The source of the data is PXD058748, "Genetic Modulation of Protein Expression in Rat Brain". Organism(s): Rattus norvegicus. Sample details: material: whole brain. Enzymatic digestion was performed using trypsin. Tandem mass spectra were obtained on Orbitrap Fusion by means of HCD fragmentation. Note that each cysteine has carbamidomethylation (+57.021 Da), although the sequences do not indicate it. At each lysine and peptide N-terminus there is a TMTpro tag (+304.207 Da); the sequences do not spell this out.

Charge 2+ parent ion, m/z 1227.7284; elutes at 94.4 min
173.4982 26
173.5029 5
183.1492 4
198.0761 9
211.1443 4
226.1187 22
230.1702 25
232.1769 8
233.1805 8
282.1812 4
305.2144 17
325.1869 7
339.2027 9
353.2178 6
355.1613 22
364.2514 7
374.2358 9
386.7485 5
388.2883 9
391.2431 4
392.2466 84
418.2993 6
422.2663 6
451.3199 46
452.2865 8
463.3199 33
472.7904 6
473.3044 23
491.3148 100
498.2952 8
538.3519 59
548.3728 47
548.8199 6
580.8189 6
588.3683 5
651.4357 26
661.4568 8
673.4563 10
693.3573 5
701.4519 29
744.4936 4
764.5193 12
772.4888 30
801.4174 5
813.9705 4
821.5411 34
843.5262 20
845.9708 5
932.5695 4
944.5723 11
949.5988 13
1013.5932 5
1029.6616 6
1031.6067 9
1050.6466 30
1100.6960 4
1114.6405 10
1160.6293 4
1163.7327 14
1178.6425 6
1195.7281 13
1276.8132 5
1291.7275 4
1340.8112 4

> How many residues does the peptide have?
Number of residues: 18.

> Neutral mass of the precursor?
2453.442 Da; that is (m/z − 1.00728) times 2.

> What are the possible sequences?
SVPLAATSM[Oxidation]LITQGLISK
Conf.: confident

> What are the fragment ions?
451.3199 is y1 +K, 538.3519 is y2 +S, 651.4357 is y3 +I, 764.5193 is y4 +L, 821.5411 is y5 +G, 949.5988 is y6 +Q, 1050.6466 is y7 +T, 1163.7327 is y8 +I, 1276.8132 is y9 +L, 392.2466 is b1 +S, 491.3148 is b2 +V, 588.3683 is b3 +P, 701.4519 is b4 +L, 772.4888 is b5 +A, 843.5262 is b6 +A, 944.5723 is b7 +T, 1031.6067 is b8 +S, 1178.6425 is b9 +M[Oxidation], 1291.7275 is b10 +L, 932.5695 is y6-NH3, 473.3044 is b2-H2O, 1013.5932 is b8-H2O, 1114.6405 is b9-CH4SO, 1160.6293 is b9-H2O, 1340.8112 is b11-CH4SO, 364.2514 is a1, 463.3199 is a2, 673.4563 is a4, 744.4936 is a5, 1195.7281 is p-CH4SO++, 183.1492 is internal PL-CO, 211.1443 is internal PL, 282.1812 is internal PLA, 353.2178 is internal PLAA, 305.2144 is cleaved tag

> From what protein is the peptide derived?
OCIA domain-containing protein 1 (Ociad1, Q5XIG4), residues 47 to 64.